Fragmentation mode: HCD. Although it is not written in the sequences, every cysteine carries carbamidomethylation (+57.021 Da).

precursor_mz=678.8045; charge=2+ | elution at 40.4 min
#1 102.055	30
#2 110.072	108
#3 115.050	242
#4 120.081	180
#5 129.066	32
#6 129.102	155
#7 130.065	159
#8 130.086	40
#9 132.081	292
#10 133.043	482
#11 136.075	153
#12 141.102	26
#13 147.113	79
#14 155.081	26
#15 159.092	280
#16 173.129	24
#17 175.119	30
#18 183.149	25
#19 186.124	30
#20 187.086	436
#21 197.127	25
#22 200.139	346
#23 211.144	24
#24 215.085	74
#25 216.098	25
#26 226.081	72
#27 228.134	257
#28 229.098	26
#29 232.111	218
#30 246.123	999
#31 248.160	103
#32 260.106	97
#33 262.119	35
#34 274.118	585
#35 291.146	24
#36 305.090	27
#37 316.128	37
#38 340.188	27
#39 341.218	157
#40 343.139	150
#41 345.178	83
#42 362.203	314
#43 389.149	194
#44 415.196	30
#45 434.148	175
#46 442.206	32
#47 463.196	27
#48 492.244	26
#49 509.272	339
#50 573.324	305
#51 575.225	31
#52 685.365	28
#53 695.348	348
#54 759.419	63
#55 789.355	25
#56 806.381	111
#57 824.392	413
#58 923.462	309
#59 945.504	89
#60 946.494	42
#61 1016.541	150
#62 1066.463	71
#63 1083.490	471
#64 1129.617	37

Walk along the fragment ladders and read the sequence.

Neutral precursor mass: 1355.594 Da, from m/z 678.8045 at charge 2+.

The y ladder begins at 19.018 (water plus a proton) and is read from the C-terminus:
y1 147.113: +128.095 = K
y2 248.160: +101.047 = T
y3 362.203: +114.043 = N
y4 509.272: +147.069 = F
y5 695.348: +186.076 = W
y6 824.392: +129.044 = E
y7 923.462: +99.070 = V
y8 1083.490: +160.028 = C(+57.02)
Last y ion to whole peptide (MH+): 273.11 = possibly C(+57.02) + L/I, or S + W

Beginning at a proton (1.007), read the b ions from the N-terminus:
b2 274.118: +273.111 = possibly C(+57.02) + L/I, or S + W
b3 434.148: +160.030 = C(+57.02)

Result: <gap 273.111>CVEWFNTK, incomplete where a mass is shown.

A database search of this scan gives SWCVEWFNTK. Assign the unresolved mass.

SW accounts for the 273.111 gap (calc. 273.111).
Peptide mass: 1355.597 Da (calculated).

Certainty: 0.99
Interpreted peaks: 147.11 is y1, 248.16 is y2, 362.20 is y3, 509.27 is y4, 695.35 is y5, 824.39 is y6, 923.46 is y7, 1083.49 is y8, 274.12 is b2, 434.15 is b3, 129.10 is y1-18, 130.09 is y1-17, 345.18 is y3-17, 492.24 is y4-17, 806.38 is y6-18, 1066.46 is y8-17, 246.12 is a2, 216.10 is internal NT, 232.11 is internal CV-28, 260.11 is internal CV, 262.12 is internal FN, 316.13 is internal EW, 389.15 is internal CVE, 415.20 is internal VEW, 463.20 is internal EWF, 575.23 is internal WCVE, 102.06 is imm. E, 120.08 is imm. F, 133.04 is imm. C(cam), 159.09 is imm. W